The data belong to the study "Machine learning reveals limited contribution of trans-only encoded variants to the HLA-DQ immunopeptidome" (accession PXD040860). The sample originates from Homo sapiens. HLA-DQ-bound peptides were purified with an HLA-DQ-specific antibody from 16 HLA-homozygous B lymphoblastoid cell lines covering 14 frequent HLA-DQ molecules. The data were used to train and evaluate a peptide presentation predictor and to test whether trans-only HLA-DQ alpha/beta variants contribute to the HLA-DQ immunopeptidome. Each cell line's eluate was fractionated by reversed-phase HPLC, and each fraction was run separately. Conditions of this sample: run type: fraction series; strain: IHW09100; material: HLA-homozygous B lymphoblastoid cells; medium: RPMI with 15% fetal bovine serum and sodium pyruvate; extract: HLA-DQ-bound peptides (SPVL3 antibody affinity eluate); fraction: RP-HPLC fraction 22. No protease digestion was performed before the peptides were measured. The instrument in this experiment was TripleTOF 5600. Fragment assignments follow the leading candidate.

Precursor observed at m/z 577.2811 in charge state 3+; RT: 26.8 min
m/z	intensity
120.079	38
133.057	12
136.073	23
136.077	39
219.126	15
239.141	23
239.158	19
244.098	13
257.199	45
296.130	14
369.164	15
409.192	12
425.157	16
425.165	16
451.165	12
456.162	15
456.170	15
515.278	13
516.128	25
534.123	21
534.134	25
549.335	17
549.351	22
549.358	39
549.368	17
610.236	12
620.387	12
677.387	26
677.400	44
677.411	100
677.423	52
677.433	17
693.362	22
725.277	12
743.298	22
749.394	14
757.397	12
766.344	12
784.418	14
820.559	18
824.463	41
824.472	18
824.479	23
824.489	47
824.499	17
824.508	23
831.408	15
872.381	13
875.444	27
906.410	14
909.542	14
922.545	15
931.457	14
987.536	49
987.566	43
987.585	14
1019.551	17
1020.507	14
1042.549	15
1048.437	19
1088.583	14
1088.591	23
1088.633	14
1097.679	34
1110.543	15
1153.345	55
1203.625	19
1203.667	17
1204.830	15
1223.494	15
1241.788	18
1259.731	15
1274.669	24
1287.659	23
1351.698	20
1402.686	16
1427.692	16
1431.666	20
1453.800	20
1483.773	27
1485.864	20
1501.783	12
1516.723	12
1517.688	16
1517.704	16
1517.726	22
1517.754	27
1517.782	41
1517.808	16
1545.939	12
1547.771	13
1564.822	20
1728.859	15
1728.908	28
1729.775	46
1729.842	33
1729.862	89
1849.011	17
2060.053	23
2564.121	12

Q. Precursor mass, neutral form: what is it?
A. Result 1728.821 Da; calc: (m/z − 1.00728) × 3.

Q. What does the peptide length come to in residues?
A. Peptide length = 15 residues.

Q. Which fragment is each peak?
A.
y4+: 549.351
y5+: 620.387
y6+: 677.411
y7+: 824.479
y8+: 987.536
y9+: 1088.591
y11+: 1274.669
y12+: 1402.686
y13+: 1517.726
b4+: 456.170
b7+: 743.298
y12-NH3++: 693.362
b7-H2O+: 725.277
immonium F: 120.079
immonium Y: 136.077

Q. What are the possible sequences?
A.
1. DPDQDATYFGAFKVR	secure, 99%

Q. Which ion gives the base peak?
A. Peak m/z 677.411 -> y6+: the last 6 residues (GAFKVR), charge 1+.

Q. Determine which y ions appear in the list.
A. y4, y5, y6, y7, y8, y9, y11, y12 and y13.

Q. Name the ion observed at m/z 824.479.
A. m/z 824.479 is assigned as y7+, that is, the last 7 residues (FGAFKVR), charge 1+.

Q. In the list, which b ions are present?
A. b4 and b7.